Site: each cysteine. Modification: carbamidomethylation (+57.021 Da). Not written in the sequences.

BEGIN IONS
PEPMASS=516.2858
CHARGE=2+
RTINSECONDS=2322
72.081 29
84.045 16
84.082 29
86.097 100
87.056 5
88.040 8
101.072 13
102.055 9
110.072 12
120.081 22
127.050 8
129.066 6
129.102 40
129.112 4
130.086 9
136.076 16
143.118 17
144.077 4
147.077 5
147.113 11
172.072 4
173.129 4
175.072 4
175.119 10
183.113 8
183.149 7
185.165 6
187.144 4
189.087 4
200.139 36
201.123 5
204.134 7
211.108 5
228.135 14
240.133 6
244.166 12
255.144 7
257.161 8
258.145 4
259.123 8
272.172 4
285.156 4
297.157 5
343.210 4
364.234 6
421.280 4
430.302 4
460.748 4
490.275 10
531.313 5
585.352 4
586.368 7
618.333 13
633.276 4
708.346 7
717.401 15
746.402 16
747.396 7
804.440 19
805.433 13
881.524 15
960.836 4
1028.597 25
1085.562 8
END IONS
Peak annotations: 72.081 is imm. V, 84.045 is imm. Q-NH3, 86.097 is imm. L/I, 87.056 is a1, 101.072 is imm. Q, 120.081 is imm. F, 129.112 is imm. R, 173.129 is internal LS-CO, 175.119 is y1, 183.113 is internal LS-H2O, 200.139 is a2, 201.123 is internal LS, 211.108 is b2-NH3, 228.135 is b2, 255.144 is y2-NH3, 272.172 is y2, 297.157 is b3-H2O, 343.210 is y3, 490.275 is y4, 618.333 is y5, 717.401 is y6, 804.440 is y7
Potential peptides: {"NLSVQFAPR": "99%"}
Modifications: none; Calculated monoisotopic mass: 1030.5560 Da; Precursor mass error: +1.0 ppm; Bonds covered: 7 of 8; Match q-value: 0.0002; Source protein: Uncharacterized protein (CAALFM_C104460CA, Q59RC4); Protein positions: 183-191; Species: Candida albicans; Measured neutral mass: 1030.557 Da

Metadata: Organism of origin: Candida albicans. Sample details: strain: T0; genotype: wild type; material: cells; medium: YPD; time: exponential phase (OD 1.0-1.5). Digested with trypsin. Acquisition was done on Q Exactive.